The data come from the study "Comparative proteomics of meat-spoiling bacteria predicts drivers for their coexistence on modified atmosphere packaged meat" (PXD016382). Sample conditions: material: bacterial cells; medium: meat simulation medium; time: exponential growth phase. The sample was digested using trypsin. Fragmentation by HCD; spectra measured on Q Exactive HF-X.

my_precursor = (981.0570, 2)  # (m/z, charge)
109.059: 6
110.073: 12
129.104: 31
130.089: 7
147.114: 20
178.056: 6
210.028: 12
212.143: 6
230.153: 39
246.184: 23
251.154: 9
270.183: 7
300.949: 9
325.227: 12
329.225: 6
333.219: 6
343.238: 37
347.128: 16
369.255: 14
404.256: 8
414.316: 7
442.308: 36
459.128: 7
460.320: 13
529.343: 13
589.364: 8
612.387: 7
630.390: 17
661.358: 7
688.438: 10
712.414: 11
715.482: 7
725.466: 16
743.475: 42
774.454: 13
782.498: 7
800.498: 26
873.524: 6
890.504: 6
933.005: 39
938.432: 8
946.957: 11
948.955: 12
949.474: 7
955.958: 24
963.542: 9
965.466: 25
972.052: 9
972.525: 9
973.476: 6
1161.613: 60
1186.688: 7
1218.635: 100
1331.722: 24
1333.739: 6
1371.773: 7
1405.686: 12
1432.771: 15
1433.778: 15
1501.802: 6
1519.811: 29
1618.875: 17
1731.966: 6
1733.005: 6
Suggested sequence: TKIVSTLGPSSSDVETIVK (0.99)
Mods: none
Molecular formula: C85H149N21O31
Precursor mass error: +13.6 ppm
Intensity explained: 64%
Bond coverage: 12 of 18
From protein: Pyruvate kinase (pyk, A0AB35G0F5)
Residues: 4-22
Annotated peaks:
109.059: 6 unknown
110.073: 12 unknown
129.104: 31 y1-18
130.089: 7 y1-17
147.114: 20 y1
178.056: 6 unknown
210.028: 12 unknown
212.143: 6 b2-18
230.153: 39 b2
246.184: 23 y2
251.154: 9 unknown
270.183: 7 unknown
300.949: 9 unknown
325.227: 12 b3-18
329.225: 6 unknown
333.219: 6 unknown
343.238: 37 b3
347.128: 16 unknown
369.255: 14 unknown
404.256: 8 unknown
414.316: 7 unknown
442.308: 36 b4
459.128: 7 unknown
460.320: 13 y4
529.343: 13 b5
589.364: 8 y5
612.387: 7 unknown
630.390: 17 b6
661.358: 7 unknown
688.438: 10 y6
712.414: 11 unknown
715.482: 7 a7
725.466: 16 b7-18
743.475: 42 b7
774.454: 13 unknown
782.498: 7 unknown
800.498: 26 b8
873.524: 6 unknown
890.504: 6 unknown
933.005: 39 unknown
938.432: 8 unknown
946.957: 11 unknown
948.955: 12 unknown
949.474: 7 unknown
955.958: 24 unknown
963.542: 9 unknown
965.466: 25 unknown
972.052: 9 p-18^2+
972.525: 9 unknown
973.476: 6 unknown
1161.613: 60 y11
1186.688: 7 unknown
1218.635: 100 y12
1331.722: 24 y13
1333.739: 6 unknown
1371.773: 7 unknown
1405.686: 12 unknown
1432.771: 15 y14
1433.778: 15 y14 13C
1501.802: 6 b15
1519.811: 29 y15
1618.875: 17 y16
1731.966: 6 y17
1733.005: 6 unknown